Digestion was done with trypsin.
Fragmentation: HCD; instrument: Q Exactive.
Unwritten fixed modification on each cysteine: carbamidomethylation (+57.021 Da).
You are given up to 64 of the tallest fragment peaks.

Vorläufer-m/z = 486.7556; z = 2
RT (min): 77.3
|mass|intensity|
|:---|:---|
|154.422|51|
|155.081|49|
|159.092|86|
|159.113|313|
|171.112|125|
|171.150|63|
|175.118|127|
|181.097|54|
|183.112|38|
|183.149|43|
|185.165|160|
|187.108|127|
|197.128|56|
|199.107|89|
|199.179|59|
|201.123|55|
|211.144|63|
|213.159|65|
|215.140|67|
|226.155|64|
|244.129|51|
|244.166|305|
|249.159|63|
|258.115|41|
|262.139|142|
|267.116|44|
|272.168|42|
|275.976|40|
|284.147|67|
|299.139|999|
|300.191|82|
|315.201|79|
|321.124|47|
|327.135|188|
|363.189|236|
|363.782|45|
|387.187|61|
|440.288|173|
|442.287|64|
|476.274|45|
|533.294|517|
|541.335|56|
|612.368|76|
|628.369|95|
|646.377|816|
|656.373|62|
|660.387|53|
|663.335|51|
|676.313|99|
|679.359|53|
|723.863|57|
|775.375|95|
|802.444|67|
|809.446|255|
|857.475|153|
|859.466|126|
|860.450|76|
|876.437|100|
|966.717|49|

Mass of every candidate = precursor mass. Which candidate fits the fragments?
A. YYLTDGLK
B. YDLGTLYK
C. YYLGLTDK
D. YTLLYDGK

YYLGLTDK, candidate C. Matches (b and y ions) = 4 for A, 2 for B, 7 for C and 1 for D.

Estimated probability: 0.99
What each peak is: y2 (262.139), y3 (363.189), y4 (476.274), y5 (533.294), y6 (646.377), y7 (809.446), b2 (327.135), y2-H2O (244.129), y6-H2O (628.369), a2 (299.139), int. LG (171.112), int. LT-H2O (197.128), int. LT (215.140), int. GLTD (387.187)